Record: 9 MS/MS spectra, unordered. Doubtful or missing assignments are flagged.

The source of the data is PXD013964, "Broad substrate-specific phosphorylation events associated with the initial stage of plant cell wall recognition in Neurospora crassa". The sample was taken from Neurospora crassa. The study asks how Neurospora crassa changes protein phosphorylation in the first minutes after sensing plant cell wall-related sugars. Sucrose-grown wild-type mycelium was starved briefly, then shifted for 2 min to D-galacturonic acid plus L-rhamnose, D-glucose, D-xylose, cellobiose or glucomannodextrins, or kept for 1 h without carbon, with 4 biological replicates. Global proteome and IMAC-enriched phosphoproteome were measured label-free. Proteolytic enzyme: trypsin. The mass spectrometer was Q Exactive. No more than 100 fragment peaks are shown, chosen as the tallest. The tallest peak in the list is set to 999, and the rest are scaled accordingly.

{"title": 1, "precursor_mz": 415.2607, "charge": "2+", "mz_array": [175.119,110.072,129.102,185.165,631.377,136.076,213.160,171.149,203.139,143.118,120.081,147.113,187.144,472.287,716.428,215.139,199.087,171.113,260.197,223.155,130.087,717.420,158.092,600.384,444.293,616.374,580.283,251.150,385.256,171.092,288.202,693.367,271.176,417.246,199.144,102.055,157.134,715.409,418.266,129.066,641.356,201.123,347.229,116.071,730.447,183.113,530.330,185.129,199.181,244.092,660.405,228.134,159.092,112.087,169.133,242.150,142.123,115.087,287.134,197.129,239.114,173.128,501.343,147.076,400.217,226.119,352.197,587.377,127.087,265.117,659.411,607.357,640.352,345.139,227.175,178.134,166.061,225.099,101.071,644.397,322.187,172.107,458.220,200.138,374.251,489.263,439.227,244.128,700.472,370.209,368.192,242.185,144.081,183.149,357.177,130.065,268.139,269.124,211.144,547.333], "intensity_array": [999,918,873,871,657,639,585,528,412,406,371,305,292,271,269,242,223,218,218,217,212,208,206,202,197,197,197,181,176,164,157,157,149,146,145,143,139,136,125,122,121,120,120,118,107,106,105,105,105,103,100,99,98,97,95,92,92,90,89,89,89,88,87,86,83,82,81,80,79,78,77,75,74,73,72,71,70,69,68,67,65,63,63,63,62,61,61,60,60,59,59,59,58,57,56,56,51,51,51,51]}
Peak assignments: 147.11 y1 +K, 260.20 y2 +L, 347.23 y3 +S, 418.27 y4 +A, 659.41 y7 +GAI, 716.43 y8 +G, 171.11 b2 +LG, 228.13 b3 +G, 129.10 y1-H2O, 130.09 y1-NH3, 242.19 y2-H2O, 201.12 y4-NH3++, 143.12 a2, 200.14 a3
Proposed peptide: LGGAIASLK
Probability: 90%
Other possibilities: n/a

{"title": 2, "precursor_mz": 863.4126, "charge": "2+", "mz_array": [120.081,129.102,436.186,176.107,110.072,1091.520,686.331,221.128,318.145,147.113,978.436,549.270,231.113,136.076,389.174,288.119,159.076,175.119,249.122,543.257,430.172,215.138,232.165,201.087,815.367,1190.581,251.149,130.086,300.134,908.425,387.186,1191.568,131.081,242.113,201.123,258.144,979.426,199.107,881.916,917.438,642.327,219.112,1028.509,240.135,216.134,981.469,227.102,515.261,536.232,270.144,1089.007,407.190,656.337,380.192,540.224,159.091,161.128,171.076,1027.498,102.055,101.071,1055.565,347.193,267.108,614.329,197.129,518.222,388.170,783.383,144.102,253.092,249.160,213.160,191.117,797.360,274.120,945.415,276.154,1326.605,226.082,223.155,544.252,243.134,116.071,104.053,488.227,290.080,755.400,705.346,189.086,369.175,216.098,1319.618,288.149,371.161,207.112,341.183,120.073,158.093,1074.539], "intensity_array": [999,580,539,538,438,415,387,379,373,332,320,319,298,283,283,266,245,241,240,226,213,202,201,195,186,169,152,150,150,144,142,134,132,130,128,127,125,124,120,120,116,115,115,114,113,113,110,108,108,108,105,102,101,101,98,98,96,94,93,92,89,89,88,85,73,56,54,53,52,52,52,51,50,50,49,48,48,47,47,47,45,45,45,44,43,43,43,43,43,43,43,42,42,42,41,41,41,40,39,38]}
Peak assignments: 147.11 y1 +K, 276.15 y2 +E, 436.19 y3 +C(+57.02), 549.27 y4 +I, 686.33 y5 +H, 815.37 y6 +E, 978.44 y7 +Y, 1091.52 y8 +L, 1190.58 y9 +V, 1319.62 y10 +E, 249.12 b2 +FT, 407.19 b4 +SA, 536.23 b5 +E, 129.10 y1-H2O, 130.09 y1-NH3, 258.14 y2-H2O, 797.36 y6-H2O, 231.11 b2-H2O, 318.15 b3-H2O, 389.17 b4-H2O, 518.22 b5-H2O, 221.13 a2, 131.08 internal SA-CO, 159.08 internal SA, 171.08 internal TS-H2O, 189.09 internal TS, 201.09 internal AE, 213.16 internal VL, 223.16 internal HI-CO, 251.15 internal HI, 267.11 internal EH, 274.12 internal IC(+57.02), 288.12 internal SAE, 290.08 internal C(+57.02)E, 380.19 internal EHI, 387.19 internal SAEV, 430.17 internal YEH, 540.22 internal EHIC(+57.02), 543.26 internal LYEH, 102.06 imm. E, 110.07 imm. H, 120.08 imm. F, 136.08 imm. Y
Proposed peptide: FTSAEVLYEHIC(+57.02)EK
Probability: 99%
Other possibilities: n/a

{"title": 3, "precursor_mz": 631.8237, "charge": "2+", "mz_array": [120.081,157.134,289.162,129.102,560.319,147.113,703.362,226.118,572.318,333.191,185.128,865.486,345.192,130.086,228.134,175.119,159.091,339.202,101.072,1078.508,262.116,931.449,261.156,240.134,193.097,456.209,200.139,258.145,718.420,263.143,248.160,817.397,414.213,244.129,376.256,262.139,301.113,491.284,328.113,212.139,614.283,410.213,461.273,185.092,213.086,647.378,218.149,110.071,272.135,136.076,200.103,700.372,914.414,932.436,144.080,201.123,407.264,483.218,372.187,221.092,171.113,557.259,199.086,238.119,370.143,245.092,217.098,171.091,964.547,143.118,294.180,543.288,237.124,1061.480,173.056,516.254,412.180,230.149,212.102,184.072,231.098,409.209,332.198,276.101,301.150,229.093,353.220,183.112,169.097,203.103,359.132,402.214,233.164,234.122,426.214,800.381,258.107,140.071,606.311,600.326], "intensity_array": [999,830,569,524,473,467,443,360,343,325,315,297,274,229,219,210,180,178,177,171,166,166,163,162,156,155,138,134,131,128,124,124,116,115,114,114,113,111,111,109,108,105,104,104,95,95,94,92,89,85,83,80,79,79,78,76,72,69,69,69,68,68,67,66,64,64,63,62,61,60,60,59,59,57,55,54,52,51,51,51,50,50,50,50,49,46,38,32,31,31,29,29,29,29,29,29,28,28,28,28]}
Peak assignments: 147.11 y1 +K, 248.16 y2 +T, 376.26 y3 +K, 491.28 y4 +D, 606.31 y5 +D, 703.36 y6 +P, 817.40 y7 +N, 409.21 y7++, 931.45 y8 +N, 1078.51 y9 +F, 185.13 b2 +AI, 332.20 b3 +F, 129.10 y1-H2O, 130.09 y1-NH3, 230.15 y2-H2O, 800.38 y7-NH3, 914.41 y8-NH3, 1061.48 y9-NH3, 157.13 a2, 328.11 internal PDD, 456.21 internal PDDK, 557.26 internal PDDKT, 120.08 imm. F
Proposed peptide: AIFNNPDDKTK
Probability: 99%
Other possibilities: n/a

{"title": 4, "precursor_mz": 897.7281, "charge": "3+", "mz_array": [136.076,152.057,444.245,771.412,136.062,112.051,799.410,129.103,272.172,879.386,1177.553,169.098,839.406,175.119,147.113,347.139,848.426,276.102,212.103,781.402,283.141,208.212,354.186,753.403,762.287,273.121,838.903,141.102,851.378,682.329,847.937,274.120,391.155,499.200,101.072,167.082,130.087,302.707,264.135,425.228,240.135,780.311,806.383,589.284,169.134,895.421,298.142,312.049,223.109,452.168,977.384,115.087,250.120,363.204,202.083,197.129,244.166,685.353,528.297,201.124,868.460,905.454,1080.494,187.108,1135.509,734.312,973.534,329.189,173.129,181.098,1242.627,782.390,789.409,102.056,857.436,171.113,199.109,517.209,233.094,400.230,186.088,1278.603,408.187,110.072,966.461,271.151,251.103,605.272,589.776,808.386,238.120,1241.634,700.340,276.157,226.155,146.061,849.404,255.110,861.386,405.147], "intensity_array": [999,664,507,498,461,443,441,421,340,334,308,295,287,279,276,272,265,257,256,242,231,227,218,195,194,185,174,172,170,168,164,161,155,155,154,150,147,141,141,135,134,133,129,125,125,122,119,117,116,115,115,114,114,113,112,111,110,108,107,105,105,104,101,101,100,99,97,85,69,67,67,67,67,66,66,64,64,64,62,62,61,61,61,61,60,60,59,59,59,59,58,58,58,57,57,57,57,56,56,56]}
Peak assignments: 147.11 y1 +K, 276.16 y2 +E, 444.25 y4 +PA, 808.39 y7 +SNY, 895.42 y8 +S, 966.46 y9 +A, 1080.49 y10 +N, 1177.55 y11 +P, 589.28 y11++, 1278.60 y12 +T, 276.10 b2 +M(+15.99)Q, 347.14 b3 +A, 977.38 b9, 129.10 y1-H2O, 130.09 y1-NH3, 212.10 b2-CH4SO, 283.14 b3-CH4SO, 517.21 b5-H3PO4, 255.11 internal NAS-H2O, 273.12 internal NAS, 298.14 internal PAE, 363.20 internal PPPA, 101.07 imm. Q, 102.06 imm. E, 136.08 imm. Y
Proposed peptide: M(+15.99)QAST(+79.97)PPPAYSSVTPNASSNYPAEK
Probability: 65%
Other possibilities: M(+15.99)QAS(+79.97)TPPPAYSSVTPNASSNYPAEK (25%)

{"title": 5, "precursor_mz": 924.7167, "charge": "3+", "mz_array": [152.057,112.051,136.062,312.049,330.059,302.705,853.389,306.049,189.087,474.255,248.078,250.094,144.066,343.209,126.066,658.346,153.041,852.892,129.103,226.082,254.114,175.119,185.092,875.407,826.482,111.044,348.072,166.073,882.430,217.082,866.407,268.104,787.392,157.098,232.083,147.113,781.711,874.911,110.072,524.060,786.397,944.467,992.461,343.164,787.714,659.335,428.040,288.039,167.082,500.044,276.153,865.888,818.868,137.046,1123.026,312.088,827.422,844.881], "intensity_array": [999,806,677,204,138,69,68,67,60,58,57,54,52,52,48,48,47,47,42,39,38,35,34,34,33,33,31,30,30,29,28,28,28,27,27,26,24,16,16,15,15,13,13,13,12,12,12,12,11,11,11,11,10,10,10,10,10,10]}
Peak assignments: 147.11 y1 +K, 276.15 y2 +E, 474.26 y4 +PT, 658.35 y6 +PS, 786.40 y8 +GA, 944.47 y10 +GT, 818.87 y16++, 217.08 b2 +DT, 129.10 y1-H2O, 189.09 a2, 110.07 imm. H
Proposed peptide: DTPS(+79.97)SASSVHSEKS(+79.97)GPNGTGAPSPTEK
Probability: 20%
Other possibilities: DTPSS(+79.97)ASSVHSEKS(+79.97)GPNGTGAPSPTEK (15%); DTPSSASSVHS(+79.97)EKS(+79.97)GPNGTGAPSPTEK (10%); DT(+79.97)PSSASSVHSEKS(+79.97)GPNGTGAPSPTEK (5%)

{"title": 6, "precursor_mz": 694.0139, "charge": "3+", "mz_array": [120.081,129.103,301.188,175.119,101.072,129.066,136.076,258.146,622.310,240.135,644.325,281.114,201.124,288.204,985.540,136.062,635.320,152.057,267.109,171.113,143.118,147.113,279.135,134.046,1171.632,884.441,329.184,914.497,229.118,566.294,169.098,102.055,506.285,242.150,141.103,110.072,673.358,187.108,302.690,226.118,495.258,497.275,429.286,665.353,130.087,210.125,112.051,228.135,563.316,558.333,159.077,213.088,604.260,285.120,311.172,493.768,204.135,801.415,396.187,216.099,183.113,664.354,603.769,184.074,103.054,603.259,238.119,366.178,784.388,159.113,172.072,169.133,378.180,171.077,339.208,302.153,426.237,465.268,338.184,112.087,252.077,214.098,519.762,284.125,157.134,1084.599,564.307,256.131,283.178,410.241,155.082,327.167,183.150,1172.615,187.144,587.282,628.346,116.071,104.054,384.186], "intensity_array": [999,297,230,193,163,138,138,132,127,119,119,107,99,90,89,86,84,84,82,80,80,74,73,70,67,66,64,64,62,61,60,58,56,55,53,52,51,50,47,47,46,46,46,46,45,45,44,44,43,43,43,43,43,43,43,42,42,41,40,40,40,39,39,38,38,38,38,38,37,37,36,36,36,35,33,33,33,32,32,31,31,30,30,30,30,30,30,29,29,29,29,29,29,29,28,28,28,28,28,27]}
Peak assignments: 147.11 y1 +K, 204.14 y2 +G, 301.19 y3 +P, 429.29 y4 +K, 558.33 y5 +E, 673.36 y6 +D, 801.42 y7 +Q, 914.50 y8 +L, 985.54 y9 +A, 1084.60 y10 +V, 1171.63 y11 +S, 129.07 b2 +GA, 216.10 b3 +S, 129.10 y1-H2O, 130.09 y1-NH3, 187.11 y2-NH3, 283.18 y3-H2O, 784.39 y7-NH3, 285.12 b4-H3PO4, 384.19 b5-H3PO4, 101.07 a2, 102.06 imm. E
Proposed peptide: GASS(+79.97)VSAVAVSVALQDEKPGK
Probability: 60%
Other possibilities: GASSVS(+79.97)AVAVSVALQDEKPGK (25%); GAS(+79.97)SVSAVAVSVALQDEKPGK (5%)

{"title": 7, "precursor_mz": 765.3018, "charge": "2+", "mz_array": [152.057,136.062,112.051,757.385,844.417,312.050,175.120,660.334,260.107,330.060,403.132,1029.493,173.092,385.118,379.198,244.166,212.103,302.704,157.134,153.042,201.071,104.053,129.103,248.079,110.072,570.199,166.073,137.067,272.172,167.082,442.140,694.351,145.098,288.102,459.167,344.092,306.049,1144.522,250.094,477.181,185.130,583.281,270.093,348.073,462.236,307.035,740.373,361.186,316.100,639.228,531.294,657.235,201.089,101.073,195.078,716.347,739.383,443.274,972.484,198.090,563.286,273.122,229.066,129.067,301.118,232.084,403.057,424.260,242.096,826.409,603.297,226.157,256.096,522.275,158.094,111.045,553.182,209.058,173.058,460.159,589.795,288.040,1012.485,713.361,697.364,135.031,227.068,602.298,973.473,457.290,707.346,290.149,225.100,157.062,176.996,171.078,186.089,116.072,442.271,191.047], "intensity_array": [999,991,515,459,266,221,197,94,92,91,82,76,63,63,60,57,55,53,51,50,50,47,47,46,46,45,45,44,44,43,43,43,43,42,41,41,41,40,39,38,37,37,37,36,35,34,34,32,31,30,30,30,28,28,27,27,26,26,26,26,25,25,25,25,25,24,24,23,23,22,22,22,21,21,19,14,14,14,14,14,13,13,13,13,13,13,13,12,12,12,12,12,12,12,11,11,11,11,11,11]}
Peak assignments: 175.12 y1 +R, 290.15 y2 +D, 361.19 y3 +A, 462.24 y4 +T, 563.29 y5 +T, 660.33 y6 +P, 757.39 y7 +P, 379.20 y7++, 844.42 y8 +S, 972.48 y9 +Q, 1029.49 y10 +G, 1144.52 y11 +D, 158.09 y1-NH3, 273.12 y2-NH3, 739.38 y7-H2O, 740.37 y7-NH3, 826.41 y8-H2O, 1012.49 y10-NH3, 157.06 b2-H3PO4, 288.10 b3-H3PO4, 403.13 b4-H3PO4, 460.16 b5-H3PO4, 301.12 internal DGQ, 101.07 imm. Q, 104.05 imm. M
Proposed peptide: SS(+79.97)MDGQSPPTTADR
Probability: 50%
Other possibilities: S(+79.97)SMDGQSPPTTADR (45%)

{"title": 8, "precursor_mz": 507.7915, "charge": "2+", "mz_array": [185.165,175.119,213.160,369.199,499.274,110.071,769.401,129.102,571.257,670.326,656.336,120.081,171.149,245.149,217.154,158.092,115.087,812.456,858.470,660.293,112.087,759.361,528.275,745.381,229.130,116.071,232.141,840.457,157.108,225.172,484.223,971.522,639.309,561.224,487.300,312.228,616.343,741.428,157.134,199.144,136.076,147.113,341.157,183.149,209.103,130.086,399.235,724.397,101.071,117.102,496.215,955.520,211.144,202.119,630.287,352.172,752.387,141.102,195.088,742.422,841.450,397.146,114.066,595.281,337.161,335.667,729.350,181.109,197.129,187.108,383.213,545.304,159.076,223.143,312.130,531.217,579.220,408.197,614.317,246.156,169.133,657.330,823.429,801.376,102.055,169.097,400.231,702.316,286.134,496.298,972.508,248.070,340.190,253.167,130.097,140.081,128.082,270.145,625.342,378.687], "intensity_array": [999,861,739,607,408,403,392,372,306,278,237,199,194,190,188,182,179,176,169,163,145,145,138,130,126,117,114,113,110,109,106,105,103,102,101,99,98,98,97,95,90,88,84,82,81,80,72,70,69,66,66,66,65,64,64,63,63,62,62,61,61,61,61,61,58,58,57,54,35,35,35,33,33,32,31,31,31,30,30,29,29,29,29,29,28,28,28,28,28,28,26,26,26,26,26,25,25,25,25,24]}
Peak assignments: 175.12 y1 +R, 246.16 y2 +A, 487.30 y4 +QL, 616.34 y5 +E, 745.38 y6 +E, 858.47 y7 +L, 399.24 b3 +RLE, 528.28 b4 +E, 656.34 b5 +Q, 840.46 b7 +LA, 157.11 y1-H2O, 158.09 y1-NH3, 229.13 y2-NH3, 841.45 y7-NH3, 253.17 b2-NH3, 639.31 b5-NH3, 752.39 b6-NH3, 823.43 b7-NH3, 499.27 p-NH3++, 101.07 imm. Q, 102.06 imm. E, 112.09 imm. R-NH3
Proposed peptide: RLEEQLAR
Probability: 90%
Other possibilities: n/a

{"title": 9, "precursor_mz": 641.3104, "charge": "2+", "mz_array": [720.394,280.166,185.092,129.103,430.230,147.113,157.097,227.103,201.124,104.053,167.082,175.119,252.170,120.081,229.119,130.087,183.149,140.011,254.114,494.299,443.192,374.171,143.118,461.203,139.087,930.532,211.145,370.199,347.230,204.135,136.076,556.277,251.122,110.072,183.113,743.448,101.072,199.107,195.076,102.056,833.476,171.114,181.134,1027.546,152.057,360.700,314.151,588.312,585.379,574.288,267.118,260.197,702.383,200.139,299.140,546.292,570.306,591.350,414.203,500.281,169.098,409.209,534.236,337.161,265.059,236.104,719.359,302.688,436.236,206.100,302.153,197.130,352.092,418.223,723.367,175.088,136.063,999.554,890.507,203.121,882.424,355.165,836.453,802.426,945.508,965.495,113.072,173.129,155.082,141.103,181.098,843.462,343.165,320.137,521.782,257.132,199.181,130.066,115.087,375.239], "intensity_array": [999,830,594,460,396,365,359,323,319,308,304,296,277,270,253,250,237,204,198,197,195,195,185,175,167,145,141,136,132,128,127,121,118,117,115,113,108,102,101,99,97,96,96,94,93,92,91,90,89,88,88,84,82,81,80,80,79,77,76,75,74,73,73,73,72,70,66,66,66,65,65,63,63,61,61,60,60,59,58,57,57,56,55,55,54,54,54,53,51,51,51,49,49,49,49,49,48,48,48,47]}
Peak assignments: 147.11 y1 +K, 260.20 y2 +I, 347.23 y3 +S, 494.30 y4 +F, 720.39 y6 +PE, 360.70 y6++, 833.48 y7 +L, 930.53 y8 +P, 185.09 b2 +SP, 352.09 b3 +S(+79.97), 129.10 y1-H2O, 130.09 y1-NH3, 702.38 y6-H2O, 999.55 y9-H3PO4, 500.28 y9-H3PO4++, 167.08 b2-H2O, 254.11 b3-H3PO4, 157.10 a2, 374.17 internal PEF, 461.20 internal PEFS, 574.29 internal PEFSI, 102.06 imm. E, 120.08 imm. F
Proposed peptide: SPS(+79.97)PLPEFSIK
Probability: 95%
Other possibilities: n/a